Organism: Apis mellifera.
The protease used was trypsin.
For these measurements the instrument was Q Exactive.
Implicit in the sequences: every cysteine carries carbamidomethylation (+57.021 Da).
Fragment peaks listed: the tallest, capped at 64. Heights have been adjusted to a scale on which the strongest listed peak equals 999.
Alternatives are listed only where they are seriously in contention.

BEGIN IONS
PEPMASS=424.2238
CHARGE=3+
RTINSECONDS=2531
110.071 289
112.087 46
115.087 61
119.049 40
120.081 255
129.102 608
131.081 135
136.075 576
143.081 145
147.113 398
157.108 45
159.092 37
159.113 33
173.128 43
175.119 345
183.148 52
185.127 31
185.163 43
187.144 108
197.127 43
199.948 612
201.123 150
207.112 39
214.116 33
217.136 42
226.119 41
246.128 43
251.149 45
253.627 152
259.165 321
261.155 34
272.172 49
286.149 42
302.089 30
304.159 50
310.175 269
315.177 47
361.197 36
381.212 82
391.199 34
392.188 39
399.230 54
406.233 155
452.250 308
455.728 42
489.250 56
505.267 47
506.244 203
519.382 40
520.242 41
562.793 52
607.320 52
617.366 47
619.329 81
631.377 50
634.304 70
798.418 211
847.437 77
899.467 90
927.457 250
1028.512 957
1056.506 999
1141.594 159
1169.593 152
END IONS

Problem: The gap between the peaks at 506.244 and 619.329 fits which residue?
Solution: gap=113.085; residue=leucine or isoleucine (L/I); residue mass=113.084

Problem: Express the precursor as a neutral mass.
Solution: First m/z − 1.00728, then × 3: 1269.650 Da.

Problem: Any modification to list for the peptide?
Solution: No, none to report.

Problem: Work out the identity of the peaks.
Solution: 110.07 [imm(H)] | 112.09 [imm(R-NH3)] | 129.10 [y1-H2O] | 131.08 [y2++] | 136.08 [imm(Y)] | 147.11 [y1] | 253.63 [b4++] | 261.16 [y2] | 489.25 [y8++] | 505.27 [int. LIDY] | 506.24 [b4] | 619.33 [b5] | 847.44 [b7]

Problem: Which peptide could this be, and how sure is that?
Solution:
* HRPDLIDYNK 99%
Probable co-eluting peptide: RLENEREELAAAYK (4+, m/z 423.72): 310.18 [y2] | 381.21 [y3] | 452.25 [y4] | 798.42 [b6] | 927.46 [b7] | 1056.51 [b8] | 1169.59 [b9]